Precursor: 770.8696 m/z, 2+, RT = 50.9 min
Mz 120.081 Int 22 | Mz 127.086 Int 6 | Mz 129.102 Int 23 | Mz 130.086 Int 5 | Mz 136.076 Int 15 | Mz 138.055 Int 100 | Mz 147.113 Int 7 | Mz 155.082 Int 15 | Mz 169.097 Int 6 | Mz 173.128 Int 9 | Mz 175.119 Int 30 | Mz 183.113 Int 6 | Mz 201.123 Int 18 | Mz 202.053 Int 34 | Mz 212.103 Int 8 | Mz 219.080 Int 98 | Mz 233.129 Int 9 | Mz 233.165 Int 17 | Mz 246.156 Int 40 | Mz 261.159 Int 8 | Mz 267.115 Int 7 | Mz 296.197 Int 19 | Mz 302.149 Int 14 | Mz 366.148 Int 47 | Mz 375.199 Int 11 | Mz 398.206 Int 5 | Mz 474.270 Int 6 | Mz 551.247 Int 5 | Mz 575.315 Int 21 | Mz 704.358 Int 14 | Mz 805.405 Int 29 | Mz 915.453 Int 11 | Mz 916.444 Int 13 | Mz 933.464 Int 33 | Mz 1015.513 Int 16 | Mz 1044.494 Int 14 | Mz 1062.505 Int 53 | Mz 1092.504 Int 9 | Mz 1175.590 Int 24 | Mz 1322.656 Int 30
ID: AM[+15.9949]FLEQTETVEAR
Confidence: almost certain, 99%
PTMs: oxidation on M2
Chemical formula: C65H105N17O24S
Theoretical neutral mass: 1539.7239 Da
Mass error: +0.5 ppm
Matched intensity: 68%
Bonds covered: 11 of 12
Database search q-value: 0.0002
Observed mass: 1539.725 Da
Stretches of unproven order: A1-M2
Fragment ions: 219.080: b2+, 1062.505: y9+, 366.148: b3+, 246.156: y2+, 933.464: y8+, 175.119: y1+, 1322.656: y11+, 805.405: y7+, 1175.590: y10+, 120.081: imm. F, 575.315: y5+, 201.123: internal TV, 233.165: internal FL-CO, 155.082: b2-CH4SO+, 1044.494: y9-H2O+, 704.358: y6+, 302.149: b3-CH4SO+, 916.444: y8-NH3+, 915.453: y8-H2O+, 375.199: y3+, 173.128: internal TV-CO, 261.159: internal FL, 474.270: y4+, 183.113: internal TV-H2O

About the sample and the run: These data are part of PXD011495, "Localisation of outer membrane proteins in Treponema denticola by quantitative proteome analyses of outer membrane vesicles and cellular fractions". The biological source of the sample is Treponema denticola ATCC 35405. The sample: strain: ATCC 35405. Protein cleavage by trypsin. The experiment used Q Exactive as its mass spectrometer.